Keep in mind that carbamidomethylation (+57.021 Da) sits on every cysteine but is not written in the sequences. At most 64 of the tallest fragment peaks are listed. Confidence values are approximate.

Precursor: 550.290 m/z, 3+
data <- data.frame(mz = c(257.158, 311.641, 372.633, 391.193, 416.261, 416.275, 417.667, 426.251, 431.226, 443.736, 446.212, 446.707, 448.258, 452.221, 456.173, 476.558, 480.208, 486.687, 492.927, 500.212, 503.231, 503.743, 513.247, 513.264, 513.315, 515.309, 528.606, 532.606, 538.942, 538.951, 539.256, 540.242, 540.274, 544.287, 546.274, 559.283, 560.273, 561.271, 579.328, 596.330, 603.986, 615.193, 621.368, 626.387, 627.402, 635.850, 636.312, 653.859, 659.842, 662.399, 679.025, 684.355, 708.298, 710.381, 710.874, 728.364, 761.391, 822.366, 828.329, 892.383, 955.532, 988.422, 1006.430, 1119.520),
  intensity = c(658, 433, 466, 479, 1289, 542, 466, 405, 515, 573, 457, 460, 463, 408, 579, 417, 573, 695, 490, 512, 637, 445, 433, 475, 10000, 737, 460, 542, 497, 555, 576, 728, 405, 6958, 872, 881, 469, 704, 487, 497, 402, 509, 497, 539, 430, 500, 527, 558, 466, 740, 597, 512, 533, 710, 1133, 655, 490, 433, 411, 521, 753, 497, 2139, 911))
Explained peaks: 416.261 is y4 | 513.315 is y5 +P | 257.158 is y5^2+ | 626.387 is y6 +L | 955.532 is y9 +SQN | 596.330 is y11^2+ +VH | 710.381 is y13^2+ +NN | 539.256 is b5-18 | 540.242 is b5-17 | 892.383 is b8-17 | 446.212 is b8-18^2+ | 446.707 is b8-17^2+ | 1006.430 is b9-17 | 503.231 is b9-18^2+ | 1119.520 is b10-17 | 560.273 is b10-17^2+ | 544.287 is prec-18^3+ | 452.221 is int VHSQ
Leading candidate: QTNNVHSQNLPIAGR, 0.90
PTMs: none; Monoisotopic mass: 1647.8441 Da; Intensity explained: 53%; Cleavages seen: 6 of 14; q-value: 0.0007; Organism: Candidatus Lokiarchaeum; Neutral mass: 1647.848 Da; Stretches of unproven order: Q1-T2, V5-H6, S7-N9, I12-R15

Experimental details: The sample was taken from Candidatus Lokiarchaeum ossiferum. Sample conditions: material: formaldehyde-crosslinked cell lysate; treatment: IgG beads (control); extract: immunoprecipitation, on-bead digest. Proteins were digested with trypsin. Acquisition instrument: timsTOF HT.